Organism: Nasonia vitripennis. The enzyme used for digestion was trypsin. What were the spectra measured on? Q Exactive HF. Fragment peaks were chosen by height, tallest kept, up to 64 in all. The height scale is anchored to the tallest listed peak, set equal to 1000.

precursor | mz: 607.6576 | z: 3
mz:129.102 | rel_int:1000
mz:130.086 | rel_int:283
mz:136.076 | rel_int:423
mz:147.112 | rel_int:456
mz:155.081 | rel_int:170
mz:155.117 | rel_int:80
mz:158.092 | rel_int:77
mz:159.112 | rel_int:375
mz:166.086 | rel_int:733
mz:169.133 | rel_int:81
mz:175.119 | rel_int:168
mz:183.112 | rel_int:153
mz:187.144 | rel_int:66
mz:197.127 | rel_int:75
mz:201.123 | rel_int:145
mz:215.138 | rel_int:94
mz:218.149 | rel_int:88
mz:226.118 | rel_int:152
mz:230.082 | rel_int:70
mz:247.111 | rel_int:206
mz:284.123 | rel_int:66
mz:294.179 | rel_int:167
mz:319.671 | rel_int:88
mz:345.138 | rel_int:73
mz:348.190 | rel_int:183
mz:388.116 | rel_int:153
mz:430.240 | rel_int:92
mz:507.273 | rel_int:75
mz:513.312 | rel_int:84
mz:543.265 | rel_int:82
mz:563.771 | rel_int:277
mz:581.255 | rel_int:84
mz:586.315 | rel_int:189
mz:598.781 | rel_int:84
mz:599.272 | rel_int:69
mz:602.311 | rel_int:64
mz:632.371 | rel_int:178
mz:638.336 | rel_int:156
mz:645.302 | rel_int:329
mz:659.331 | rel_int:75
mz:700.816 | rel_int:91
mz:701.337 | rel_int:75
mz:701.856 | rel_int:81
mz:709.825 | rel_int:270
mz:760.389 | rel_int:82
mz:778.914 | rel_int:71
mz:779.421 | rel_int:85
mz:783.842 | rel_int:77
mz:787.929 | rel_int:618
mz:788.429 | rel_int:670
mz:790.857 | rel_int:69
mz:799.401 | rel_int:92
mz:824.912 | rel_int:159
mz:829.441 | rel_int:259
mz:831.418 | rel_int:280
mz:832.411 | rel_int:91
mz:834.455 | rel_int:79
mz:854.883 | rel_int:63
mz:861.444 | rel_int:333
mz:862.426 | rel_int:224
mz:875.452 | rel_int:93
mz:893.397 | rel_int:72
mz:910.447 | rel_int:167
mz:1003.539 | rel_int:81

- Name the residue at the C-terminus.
  Lysine [K].

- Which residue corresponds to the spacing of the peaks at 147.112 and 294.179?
  The peaks are 147.067 apart, matching phenylalanine (F) with residue mass 147.068.

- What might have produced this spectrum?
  {"VM[+15.9949]SQEVKKENPLQFK": "99%"}

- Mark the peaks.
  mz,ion
147.112,y1
294.179,y2
632.371,y5
875.452,y7
1003.539,y8
787.929,y13(2+)
861.444,y14(2+)
247.111,b2
129.102,y1-H2O
130.086,y1-NH3
778.914,y13-H2O(2+)
779.421,y13-NH3(2+)
829.441,y14-CH4SO(2+)
183.112,b2-CH4SO
345.138,internal SQE
788.429,y13(2+) iso1

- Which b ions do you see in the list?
  b2.

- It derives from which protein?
  Moesin/ezrin/radixin homolog 1 (A0A7M7TEJ8), residues 105 to 119 (shared; other genes: 5).

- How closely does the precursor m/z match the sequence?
  The calculated m/z equals 607.6573; accordingly, the error equals +0.4 ppm.